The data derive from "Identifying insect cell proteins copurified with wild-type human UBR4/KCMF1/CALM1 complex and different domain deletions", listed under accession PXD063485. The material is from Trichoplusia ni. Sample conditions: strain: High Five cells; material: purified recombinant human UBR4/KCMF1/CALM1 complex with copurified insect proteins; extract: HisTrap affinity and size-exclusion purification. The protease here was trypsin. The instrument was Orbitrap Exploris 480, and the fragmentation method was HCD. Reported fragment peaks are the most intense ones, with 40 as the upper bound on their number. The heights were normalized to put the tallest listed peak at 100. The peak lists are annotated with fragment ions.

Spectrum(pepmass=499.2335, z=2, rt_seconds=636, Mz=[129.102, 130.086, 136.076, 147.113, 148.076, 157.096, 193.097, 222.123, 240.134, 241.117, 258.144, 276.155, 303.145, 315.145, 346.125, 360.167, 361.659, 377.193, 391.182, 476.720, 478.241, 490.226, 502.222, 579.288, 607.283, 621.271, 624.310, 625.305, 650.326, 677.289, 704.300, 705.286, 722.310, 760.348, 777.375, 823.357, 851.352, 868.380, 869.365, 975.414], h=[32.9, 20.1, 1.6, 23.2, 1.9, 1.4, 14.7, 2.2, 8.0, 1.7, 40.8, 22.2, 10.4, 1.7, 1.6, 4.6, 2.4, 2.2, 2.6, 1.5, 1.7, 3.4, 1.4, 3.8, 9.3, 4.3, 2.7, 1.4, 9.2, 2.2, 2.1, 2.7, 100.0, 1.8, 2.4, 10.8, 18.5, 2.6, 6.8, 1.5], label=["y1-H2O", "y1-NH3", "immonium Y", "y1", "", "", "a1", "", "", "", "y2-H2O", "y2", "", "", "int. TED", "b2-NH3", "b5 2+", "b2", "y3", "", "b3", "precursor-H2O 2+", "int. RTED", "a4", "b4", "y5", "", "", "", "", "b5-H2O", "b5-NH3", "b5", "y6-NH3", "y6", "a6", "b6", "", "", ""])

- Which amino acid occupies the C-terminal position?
  Lysine, symbol K.

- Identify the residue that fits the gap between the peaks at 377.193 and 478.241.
  For a gap of 101.048, the match is threonine (T), with residue mass 101.048.

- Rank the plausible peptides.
  [Carbamidomethyl]-YRTEDEK, 90%

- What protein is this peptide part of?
  Heat shock 70 kDa protein cognate 4 (LOC113506423, A0A7E5WY23), residues 527 to 533 (not unique: other genes encoding it, 2).

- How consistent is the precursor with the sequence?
  m/z (calc) = 499.2329; error = +1.2 ppm.

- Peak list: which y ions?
  y1, y2, y3, y5 and y6.